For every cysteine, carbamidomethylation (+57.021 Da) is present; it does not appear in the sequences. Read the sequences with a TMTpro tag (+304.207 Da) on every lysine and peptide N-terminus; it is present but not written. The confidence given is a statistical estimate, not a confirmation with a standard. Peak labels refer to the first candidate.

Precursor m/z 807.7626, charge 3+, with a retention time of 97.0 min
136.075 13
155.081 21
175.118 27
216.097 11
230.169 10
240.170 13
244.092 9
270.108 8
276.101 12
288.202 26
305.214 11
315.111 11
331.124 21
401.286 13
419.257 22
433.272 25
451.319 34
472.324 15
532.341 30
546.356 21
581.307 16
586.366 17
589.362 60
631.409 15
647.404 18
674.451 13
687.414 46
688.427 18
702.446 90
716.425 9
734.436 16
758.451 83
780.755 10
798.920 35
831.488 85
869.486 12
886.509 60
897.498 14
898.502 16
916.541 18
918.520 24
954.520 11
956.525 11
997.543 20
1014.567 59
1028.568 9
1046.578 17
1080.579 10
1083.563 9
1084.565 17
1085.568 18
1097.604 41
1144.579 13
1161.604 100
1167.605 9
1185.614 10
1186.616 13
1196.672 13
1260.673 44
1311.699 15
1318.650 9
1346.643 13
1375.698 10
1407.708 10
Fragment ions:
175.118: y1
288.202: y2
401.286: y3
472.324: y4
586.366: y5
687.414: y6
758.451: y7
886.509: y8
1014.567: y9
581.307: y10(2+)
1375.698: y12
419.257: b1
532.341: b2
589.362: b3
702.446: b4
831.488: b5
918.520: b6
1046.578: b7
1161.604: b8
1260.673: b9
1407.708: b10
869.486: y8-NH3
997.543: y9-NH3
1097.604: y10-CH4SO
1196.672: y11-CH4SO
1311.699: y12-CH4SO
1028.568: b7-H2O
1144.579: b8-NH3
674.451: a4
216.097: int. SQ
244.092: int. QD
276.101: int. M(ox)Q
331.124: int. SQD
305.214: cleaved tag
ID: NLGIESQDVM(ox)QQATNAILR (99%)
PTMs: oxidation on M10 | Elemental formula: C95[13C]7H174N28[15N]2O35S | Mass error: +0.2 ppm | Explained intensity: 70% | Backbone bonds with an ion: 18 of 18 | Observed mass: 2420.266 Da | Residues whose order the peaks leave open: none

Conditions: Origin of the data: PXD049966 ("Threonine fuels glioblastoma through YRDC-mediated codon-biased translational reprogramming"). Material from Homo sapiens was analysed. The sample was digested using trypsin. The instrument was Orbitrap Fusion Lumos, and the fragmentation method was HCD.